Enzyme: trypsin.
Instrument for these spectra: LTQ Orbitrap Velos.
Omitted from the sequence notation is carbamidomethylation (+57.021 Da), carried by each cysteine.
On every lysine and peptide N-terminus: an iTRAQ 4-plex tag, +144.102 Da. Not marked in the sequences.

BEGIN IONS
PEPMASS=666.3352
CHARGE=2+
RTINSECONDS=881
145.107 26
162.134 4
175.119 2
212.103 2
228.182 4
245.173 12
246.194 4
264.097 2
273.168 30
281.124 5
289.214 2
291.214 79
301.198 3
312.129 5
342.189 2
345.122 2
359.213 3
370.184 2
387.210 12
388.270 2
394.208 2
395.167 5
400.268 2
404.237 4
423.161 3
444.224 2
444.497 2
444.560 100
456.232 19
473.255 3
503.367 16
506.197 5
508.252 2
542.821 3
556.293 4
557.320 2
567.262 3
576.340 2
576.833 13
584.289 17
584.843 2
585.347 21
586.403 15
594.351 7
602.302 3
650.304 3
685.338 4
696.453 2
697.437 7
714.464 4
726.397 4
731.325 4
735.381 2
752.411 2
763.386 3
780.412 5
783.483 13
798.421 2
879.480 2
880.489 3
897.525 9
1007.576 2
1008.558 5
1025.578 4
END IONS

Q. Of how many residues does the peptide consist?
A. Number of residues: 8.

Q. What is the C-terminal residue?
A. K, that is, lysine.

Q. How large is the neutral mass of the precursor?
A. Computed: 1330.656 Da. Method: (m/z − 1.00728) × 2.

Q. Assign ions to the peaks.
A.
291.21 y1
273.17 b1
456.23 b3-H3PO4
584.29 b4-H3PO4
503.37 y3
586.40 y4-CH4SO
387.21 b2
245.17 a1
731.33 b5-H3PO4
714.46 y5-CH4SO
359.21 a2
370.18 b2-NH3

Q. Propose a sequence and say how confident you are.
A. QNS(+79.97)QM(+15.99)IVK
Confidence in the match: 99%

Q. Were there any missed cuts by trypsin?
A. None.